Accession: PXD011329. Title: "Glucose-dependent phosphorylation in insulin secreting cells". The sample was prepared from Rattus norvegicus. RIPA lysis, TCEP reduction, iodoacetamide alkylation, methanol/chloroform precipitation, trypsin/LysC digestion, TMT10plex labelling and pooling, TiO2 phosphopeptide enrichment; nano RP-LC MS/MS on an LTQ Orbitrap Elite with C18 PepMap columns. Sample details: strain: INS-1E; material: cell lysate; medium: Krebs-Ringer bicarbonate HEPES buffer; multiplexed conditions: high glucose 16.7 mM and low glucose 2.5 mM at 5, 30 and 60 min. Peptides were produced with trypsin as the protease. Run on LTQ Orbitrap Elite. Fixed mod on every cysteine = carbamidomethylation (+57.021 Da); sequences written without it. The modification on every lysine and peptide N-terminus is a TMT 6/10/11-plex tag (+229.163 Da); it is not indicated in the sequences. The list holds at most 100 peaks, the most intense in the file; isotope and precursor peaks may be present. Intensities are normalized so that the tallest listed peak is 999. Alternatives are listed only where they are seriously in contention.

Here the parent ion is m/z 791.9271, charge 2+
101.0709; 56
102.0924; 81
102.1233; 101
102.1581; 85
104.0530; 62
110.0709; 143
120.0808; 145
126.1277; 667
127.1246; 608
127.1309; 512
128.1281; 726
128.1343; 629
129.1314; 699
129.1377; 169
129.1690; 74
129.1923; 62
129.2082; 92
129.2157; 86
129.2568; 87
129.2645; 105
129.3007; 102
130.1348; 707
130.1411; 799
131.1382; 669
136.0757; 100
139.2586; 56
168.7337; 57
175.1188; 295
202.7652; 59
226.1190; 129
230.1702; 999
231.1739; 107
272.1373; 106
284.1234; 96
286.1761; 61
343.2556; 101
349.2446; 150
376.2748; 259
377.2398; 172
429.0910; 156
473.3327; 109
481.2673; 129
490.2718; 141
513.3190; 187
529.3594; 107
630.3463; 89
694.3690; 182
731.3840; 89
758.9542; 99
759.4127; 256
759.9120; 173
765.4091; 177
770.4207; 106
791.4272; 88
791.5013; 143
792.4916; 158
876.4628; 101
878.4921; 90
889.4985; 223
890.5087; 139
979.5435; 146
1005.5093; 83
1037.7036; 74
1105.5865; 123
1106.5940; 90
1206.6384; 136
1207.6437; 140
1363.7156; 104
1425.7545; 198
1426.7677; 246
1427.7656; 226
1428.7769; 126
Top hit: FTTDAITLAMNR
Match probability: 99%
Competing matches: none in contention
Molecular formula: C66[13C]4H116N17[15N]O21S
Monoisotopic mass: 1581.8388 Da
Mass error: +0.6 ppm
Intensity explained: 58%
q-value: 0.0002
From protein: Proteasome subunit beta type-9 (Psmb9, P28077)
Residues: 174-185
Protein's organism: Rattus norvegicus
Neutral mass: 1581.840 Da
Order taken from the database: T3-D4, L8-N11
Explained peaks:
- 175.12: y1
- 889.50: y8
- 1105.59: y10
- 1206.64: y11
- 377.24: b1
- 694.37: b4
- 765.41: b5
- 878.49: b6
- 979.54: b7
- 272.14: y2-NH3
- 349.24: a1
- 104.05: imm. M
- 120.08: imm. F
- 126.13: tag reporter
- 127.12: tag reporter
- 127.13: tag reporter
- 128.13: tag reporter
- 128.13: tag reporter
- 129.13: tag reporter
- 129.14: tag reporter
- 130.13: tag reporter
- 130.14: tag reporter
- 131.14: tag reporter
- 890.51: y8 isotope
- 1106.59: y10 isotope
- 1207.64: y11 isotope